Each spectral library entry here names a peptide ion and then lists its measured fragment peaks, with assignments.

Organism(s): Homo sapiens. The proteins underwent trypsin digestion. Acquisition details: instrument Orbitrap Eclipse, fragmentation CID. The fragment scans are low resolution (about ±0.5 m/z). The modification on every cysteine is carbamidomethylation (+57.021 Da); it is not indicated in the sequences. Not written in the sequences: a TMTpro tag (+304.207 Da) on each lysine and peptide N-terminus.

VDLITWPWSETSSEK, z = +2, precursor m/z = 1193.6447
Mz=404.31, intensity=0.05, label=b(1);
Mz=451.28, intensity=0.06, label=y(1);
Mz=519.33, intensity=0.22, label=b(2);
Mz=520.28, intensity=0.05, label=b(2) iso1;
Mz=632.38, intensity=0.19, label=b(3);
Mz=633.39, intensity=0.05, label=b(3) iso1;
Mz=667.36, intensity=0.04, label=y(3);
Mz=717.51, intensity=0.04, label=a(4);
Mz=745.49, intensity=0.33, label=b(4);
Mz=746.52, intensity=0.12, label=b(4) iso1;
Mz=754.49, intensity=0.06, label=y(4);
Mz=802.52, intensity=0.05;
Mz=828.50, intensity=0.26, label=b(5)-H2O;
Mz=829.49, intensity=0.09, label=b(5)-H2O iso1;
Mz=846.51, intensity=0.26, label=b(5);
Mz=847.56, intensity=0.13, label=b(5) iso1;
Mz=855.52, intensity=0.09, label=y(5);
Mz=856.49, intensity=0.05, label=y(5) iso1;
Mz=970.65, intensity=0.08;
Mz=971.62, intensity=0.06;
Mz=984.50, intensity=0.06, label=y(6);
Mz=985.54, intensity=0.03, label=y(6) iso1;
Mz=986.61, intensity=0.06;
Mz=988.65, intensity=0.04;
Mz=1004.60, intensity=0.11, label=a(6);
Mz=1005.59, intensity=0.07;
Mz=1014.65, intensity=0.40, label=b(6)-H2O;
Mz=1015.67, intensity=0.24, label=b(6)-H2O iso1;
Mz=1016.63, intensity=0.04;
Mz=1032.56, intensity=0.27, label=b(6);
Mz=1033.61, intensity=0.15, label=b(6) iso1;
Mz=1071.53, intensity=0.12, label=y(7);
Mz=1072.53, intensity=0.07, label=y(7) iso1;
Mz=1079.35, intensity=0.04;
Mz=1120.14, intensity=0.03;
Mz=1129.64, intensity=0.03, label=b(7);
Mz=1139.95, intensity=0.04;
Mz=1145.88, intensity=0.09;
Mz=1257.67, intensity=0.06, label=y(8);
Mz=1258.65, intensity=0.04, label=y(8) iso1;
Mz=1315.72, intensity=0.03, label=b(8);
Mz=1316.72, intensity=0.04;
Mz=1336.70, intensity=0.05, label=y(9)-H2O;
Mz=1337.69, intensity=0.05;
Mz=1354.74, intensity=1.00, label=y(9);
Mz=1355.71, intensity=0.90, label=y(9) iso1;
Mz=1356.72, intensity=0.17;
Mz=1532.80, intensity=0.04;
Mz=1540.76, intensity=0.20, label=y(10);
Mz=1541.79, intensity=0.23, label=y(10) iso1;
Mz=1542.85, intensity=0.05;
Mz=1633.87, intensity=0.03;
Mz=1641.78, intensity=0.22, label=y(11);
Mz=1642.81, intensity=0.33;
Mz=1643.81, intensity=0.06;
Mz=1754.88, intensity=0.06, label=y(12);
Mz=1755.91, intensity=0.07, label=y(12) iso1;
Mz=1867.98, intensity=0.09, label=y(13);
Mz=1868.96, intensity=0.14;
Mz=1869.90, intensity=0.03;
Mz=1935.93, intensity=0.04, label=b(14);
Mz=1936.90, intensity=0.05, label=b(14) iso1;
Mz=1982.98, intensity=0.05, label=y(14);
Mz=1983.95, intensity=0.10
P(correct): 0.99